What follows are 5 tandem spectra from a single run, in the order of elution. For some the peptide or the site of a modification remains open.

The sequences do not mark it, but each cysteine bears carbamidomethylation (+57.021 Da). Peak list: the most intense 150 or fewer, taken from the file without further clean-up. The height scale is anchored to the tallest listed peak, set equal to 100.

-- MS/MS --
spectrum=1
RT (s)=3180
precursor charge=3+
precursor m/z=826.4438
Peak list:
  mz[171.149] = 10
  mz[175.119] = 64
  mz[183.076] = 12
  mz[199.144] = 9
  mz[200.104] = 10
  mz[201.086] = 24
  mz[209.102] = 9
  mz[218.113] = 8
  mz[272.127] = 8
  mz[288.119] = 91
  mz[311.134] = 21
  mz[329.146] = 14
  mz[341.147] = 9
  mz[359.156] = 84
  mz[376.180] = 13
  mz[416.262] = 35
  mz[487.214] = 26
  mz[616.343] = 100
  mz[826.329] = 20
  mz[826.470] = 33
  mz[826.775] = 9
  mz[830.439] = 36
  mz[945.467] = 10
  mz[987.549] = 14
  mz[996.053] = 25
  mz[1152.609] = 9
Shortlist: {"SAEAQPEVIVRPVRDVDAEALGR": "90%"}
Fragment matches:
- 175.119: y1
- 183.076: internal AE-H2O
- 200.104: internal AQ
- 201.086: internal AE
- 288.119: b3
- 311.134: internal EAQ-H2O
- 329.146: internal EAQ
- 341.147: b4-H2O
- 359.156: b4
- 416.262: y4
- 487.214: b5
- 616.343: y6
- 830.439: y8
- 945.467: y9
- 987.549: y18-NH3^2
- 996.053: y18^2

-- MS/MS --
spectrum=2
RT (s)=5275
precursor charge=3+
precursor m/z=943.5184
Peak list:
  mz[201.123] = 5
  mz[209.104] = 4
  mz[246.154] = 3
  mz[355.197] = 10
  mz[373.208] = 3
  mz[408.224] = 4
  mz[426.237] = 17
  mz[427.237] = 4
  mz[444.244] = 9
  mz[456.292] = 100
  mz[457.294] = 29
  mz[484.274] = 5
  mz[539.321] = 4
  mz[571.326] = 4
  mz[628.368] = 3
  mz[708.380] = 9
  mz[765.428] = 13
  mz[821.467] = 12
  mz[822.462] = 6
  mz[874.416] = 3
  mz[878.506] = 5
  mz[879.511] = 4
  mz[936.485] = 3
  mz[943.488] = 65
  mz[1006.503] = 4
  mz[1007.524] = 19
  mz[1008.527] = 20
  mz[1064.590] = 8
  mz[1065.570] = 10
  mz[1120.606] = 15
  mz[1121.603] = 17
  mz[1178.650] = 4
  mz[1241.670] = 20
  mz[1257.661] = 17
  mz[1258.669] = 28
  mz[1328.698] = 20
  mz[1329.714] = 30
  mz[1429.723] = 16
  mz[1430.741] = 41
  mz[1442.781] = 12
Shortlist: unknown
Part of the spectrum fits: SLATAIAHLADIHDPLAR (2+), giving b2 201.123, y2 246.154, b4 373.208, b5 444.244, y4 456.292, b7 628.368, y6 708.380, b8 765.428, y7 821.467, b9 878.506, y8 936.485, y9 1007.524, y10 1120.606, y12 1328.698

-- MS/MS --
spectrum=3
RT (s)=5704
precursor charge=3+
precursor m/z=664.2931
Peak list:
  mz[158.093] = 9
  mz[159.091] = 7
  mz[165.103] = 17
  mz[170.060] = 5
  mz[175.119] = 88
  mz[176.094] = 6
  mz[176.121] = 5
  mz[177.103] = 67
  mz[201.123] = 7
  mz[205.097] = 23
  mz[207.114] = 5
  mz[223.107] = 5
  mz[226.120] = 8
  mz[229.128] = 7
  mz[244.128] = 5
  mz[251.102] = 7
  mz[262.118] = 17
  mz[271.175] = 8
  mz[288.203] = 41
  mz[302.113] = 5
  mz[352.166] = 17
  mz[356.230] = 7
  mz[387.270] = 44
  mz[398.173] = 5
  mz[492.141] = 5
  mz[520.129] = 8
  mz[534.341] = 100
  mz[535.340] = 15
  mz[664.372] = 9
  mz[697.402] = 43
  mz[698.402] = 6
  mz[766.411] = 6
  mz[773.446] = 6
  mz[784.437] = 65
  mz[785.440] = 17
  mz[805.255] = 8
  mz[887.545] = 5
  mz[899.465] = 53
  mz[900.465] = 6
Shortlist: no confident match

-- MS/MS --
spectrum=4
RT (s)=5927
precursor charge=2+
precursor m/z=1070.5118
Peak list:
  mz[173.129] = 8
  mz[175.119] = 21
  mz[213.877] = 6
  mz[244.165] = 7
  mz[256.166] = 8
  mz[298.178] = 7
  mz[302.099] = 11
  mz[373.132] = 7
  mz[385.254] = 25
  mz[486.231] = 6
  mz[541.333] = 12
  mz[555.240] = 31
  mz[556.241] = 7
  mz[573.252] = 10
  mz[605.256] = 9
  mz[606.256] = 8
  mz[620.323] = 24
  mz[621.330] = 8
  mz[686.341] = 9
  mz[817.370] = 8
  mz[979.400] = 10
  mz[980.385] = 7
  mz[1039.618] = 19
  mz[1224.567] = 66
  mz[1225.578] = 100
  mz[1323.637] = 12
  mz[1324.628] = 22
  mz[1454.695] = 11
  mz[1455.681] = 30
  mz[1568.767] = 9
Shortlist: {"SLDEGAIMVPGYTADGWMVK": "90%"}
Fragment matches:
- 173.129: a2
- 302.099: internal DEG
- 555.240: b6-H2O
- 556.241: b6-H2O isotope
- 573.252: b6
- 605.256: internal PGYTAD
- 620.323: y5
- 621.330: y5 isotope
- 686.341: b7
- 817.370: b8
- 1224.567: y11
- 1323.637: y12
- 1454.695: y13

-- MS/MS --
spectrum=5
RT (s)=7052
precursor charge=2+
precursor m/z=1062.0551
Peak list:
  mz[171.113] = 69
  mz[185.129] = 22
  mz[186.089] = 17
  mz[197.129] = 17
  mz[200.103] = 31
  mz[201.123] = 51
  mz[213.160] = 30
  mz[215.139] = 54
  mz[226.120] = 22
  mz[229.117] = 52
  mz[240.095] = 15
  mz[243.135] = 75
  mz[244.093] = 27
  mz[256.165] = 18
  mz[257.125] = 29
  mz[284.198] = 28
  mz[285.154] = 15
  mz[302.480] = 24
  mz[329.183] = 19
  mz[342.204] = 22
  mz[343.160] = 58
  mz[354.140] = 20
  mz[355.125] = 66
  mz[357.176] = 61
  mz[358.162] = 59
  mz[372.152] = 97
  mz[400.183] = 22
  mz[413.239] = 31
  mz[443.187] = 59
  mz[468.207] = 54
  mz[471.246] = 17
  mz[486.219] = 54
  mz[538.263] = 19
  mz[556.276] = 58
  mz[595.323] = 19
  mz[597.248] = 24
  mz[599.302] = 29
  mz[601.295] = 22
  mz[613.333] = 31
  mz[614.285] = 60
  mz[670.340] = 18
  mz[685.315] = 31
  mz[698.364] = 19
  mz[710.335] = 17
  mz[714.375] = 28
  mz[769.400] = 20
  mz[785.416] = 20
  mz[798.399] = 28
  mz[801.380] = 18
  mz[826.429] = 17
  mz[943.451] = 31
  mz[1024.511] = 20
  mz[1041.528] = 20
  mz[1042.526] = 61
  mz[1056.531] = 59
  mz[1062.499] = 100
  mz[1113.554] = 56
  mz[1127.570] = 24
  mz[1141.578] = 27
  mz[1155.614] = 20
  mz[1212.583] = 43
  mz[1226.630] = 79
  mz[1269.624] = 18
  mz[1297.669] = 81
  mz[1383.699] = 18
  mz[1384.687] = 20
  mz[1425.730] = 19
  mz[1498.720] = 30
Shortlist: unidentified

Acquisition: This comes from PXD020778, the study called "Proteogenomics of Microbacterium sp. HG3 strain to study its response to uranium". Sample species: Microbacterium sp. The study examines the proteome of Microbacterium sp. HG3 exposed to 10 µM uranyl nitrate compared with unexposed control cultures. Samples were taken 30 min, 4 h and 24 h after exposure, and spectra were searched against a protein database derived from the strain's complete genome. Sample details: strain: HG3. The protein sample was treated with trypsin for digestion. Measured on Q Exactive HF.